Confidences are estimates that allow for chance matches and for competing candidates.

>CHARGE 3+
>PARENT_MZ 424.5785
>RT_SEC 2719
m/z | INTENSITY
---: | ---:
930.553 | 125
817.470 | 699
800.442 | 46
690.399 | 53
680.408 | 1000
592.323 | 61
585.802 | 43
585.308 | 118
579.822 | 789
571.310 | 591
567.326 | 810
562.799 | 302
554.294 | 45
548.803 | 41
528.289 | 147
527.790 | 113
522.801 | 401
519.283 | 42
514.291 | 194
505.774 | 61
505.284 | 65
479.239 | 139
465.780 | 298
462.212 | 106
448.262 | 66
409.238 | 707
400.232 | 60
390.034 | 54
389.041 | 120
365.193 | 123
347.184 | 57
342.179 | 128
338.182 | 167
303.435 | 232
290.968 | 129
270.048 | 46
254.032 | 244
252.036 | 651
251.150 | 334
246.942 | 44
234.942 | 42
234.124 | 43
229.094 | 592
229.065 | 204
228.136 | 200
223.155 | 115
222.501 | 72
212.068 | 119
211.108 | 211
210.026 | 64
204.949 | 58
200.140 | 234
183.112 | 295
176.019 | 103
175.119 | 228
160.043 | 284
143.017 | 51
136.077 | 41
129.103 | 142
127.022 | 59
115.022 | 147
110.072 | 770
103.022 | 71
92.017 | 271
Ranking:
1. LNNLHLTKYR: 0.99
Modified residues: none | Formula: C57H94N18O15 | Theoretical neutral mass: 1270.7146 Da | Error: -0.7 ppm | Cleavages seen: 8 of 9 | From protein: Large ribosomal subunit protein eL14 (RpL14, Q95ZE8) | Protein's organism: Drosophila virilis | Observed mass: 1270.714 Da | Order not shown by the fragments: T7-K8
Interpreted peaks: imm H at 110.07 | imm Y at 136.08 | y1 at 175.12 | a2 at 200.14 | b2-NH3 at 211.11 | int LH-CO at 223.16 | b2 at 228.14 | int NN at 229.09 | int LH at 251.15 | y2 at 338.18 | b3 at 342.18 | int NLH at 365.19 | y6-H2O(2+) at 400.23 | y6(2+) at 409.24 | y7(2+) at 465.78 | int NNLH at 479.24 | y8-NH3(2+) at 514.29 | y8(2+) at 522.80 | y4 at 567.33 | y9-NH3(2+) at 571.31 | y9(2+) at 579.82 | b5 at 592.32 | y5 at 680.41 | y6-NH3 at 800.44 | y6 at 817.47 | y7 at 930.55

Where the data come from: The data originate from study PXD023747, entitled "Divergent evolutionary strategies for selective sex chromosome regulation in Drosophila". The specimen is from Drosophila virilis. FLAG pull-down; on-bead trypsin digestion, reduction, alkylation, desalting; Ultimate 3000 nanoLC, 15 cm ReproSil C18-AQ column, 50-min acetonitrile gradient; Q Exactive HF, data-dependent top-10 acquisition, label-free. Experimental condition: treatment: FLAG pull-down of MSL2vir-FLAG; extract: anti-FLAG affinity purification, on-bead tryptic digest. Digestion protease: trypsin. Spectra were acquired by HCD fragmentation; the instrument was Q Exactive HF.